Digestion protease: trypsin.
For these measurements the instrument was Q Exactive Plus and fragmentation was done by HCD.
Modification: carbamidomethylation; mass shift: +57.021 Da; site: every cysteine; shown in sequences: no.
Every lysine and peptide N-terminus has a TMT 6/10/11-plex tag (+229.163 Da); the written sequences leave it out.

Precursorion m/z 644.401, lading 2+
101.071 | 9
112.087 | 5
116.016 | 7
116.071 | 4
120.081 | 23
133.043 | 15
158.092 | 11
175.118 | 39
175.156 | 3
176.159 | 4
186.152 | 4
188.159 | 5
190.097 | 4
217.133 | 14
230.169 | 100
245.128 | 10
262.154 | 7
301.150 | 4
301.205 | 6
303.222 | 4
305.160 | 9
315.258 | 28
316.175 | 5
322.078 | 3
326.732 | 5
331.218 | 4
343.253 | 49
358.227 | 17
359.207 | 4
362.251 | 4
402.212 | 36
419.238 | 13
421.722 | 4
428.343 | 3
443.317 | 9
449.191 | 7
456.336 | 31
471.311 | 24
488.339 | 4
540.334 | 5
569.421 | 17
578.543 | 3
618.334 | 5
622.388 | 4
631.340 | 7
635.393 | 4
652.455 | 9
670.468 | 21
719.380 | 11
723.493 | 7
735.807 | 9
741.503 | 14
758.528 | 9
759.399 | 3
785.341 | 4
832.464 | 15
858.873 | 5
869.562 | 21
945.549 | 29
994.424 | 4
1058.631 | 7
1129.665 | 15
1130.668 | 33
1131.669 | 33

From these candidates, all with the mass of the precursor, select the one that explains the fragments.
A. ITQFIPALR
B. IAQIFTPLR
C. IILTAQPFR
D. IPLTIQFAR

Answer C: IILTAQPFR. How many b and y ions does each candidate match? 3 for A, 3 for B, 12 for C and 3 for D.

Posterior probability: 0.99
Peaks accounted for:
101.07  Q immonium
112.09  R-NH3 immonium
120.08  F immonium
158.09  y1-NH3
175.12  y1
217.13  internal PF-CO
230.17  tag ion
245.13  internal PF
301.15  internal TAQ
305.16  y2-NH3
315.26  a1
343.25  b1
402.21  y3-NH3
419.24  y3
428.34  a2
456.34  b2
569.42  b3
618.33  y5
635.39  parent-H2O^2+
652.46  b4-H2O
670.47  b4
719.38  y6
723.49  b5-H2O
741.50  b5
832.46  y7
869.56  b6
945.55  y8